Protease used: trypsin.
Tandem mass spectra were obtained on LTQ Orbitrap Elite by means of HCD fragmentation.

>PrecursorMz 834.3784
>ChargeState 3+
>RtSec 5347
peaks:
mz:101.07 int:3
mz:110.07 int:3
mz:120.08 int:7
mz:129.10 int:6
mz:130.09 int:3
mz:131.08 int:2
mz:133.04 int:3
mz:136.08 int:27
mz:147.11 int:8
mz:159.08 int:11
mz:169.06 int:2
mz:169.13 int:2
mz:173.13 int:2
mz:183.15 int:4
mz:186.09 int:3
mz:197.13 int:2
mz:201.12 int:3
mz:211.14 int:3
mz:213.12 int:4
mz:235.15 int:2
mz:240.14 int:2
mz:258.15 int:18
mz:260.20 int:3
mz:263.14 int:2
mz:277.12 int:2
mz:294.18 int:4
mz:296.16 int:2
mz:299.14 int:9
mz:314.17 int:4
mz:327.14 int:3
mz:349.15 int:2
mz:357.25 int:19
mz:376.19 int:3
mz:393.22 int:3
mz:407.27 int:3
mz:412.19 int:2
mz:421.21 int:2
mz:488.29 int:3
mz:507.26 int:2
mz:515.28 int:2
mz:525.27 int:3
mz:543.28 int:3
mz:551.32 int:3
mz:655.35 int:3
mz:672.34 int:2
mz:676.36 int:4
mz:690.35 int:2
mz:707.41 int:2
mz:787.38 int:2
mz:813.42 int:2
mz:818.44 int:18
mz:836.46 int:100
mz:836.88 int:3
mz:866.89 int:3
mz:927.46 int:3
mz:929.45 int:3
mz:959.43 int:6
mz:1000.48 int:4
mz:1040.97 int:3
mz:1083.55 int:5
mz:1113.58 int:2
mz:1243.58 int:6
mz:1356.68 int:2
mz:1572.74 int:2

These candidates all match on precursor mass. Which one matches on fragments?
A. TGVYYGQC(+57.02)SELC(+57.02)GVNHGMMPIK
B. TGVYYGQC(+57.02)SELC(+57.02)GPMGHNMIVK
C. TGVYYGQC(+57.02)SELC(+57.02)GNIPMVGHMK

A. A count of matched b and y ions gives 17 for A, 11 for B and 11 for C.

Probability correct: 99%
Assigned peaks: y(1) = 147.11, y(2) = 260.20, y(3) = 357.25, y(4) = 488.29, y(6) = 676.36, y(7) = 813.42, y(8) = 927.46, y(10) = 1083.55, y(11) = 1243.58, y(12) = 1356.68, y(14) = 1572.74, y(15)++ = 866.89, y(17)++ = 959.43, y(18)++ = 1040.97, b(2) = 159.08, b(3) = 258.15, b(4) = 421.21, y(1)-H2O = 129.10, y(1)-NH3 = 130.09, b(3)-H2O = 240.14, a(2) = 131.08, a(4) = 393.22, internal YGQ = 349.15, Q immonium = 101.07, H immonium = 110.07, C(cam) immonium = 133.04, Y immonium = 136.08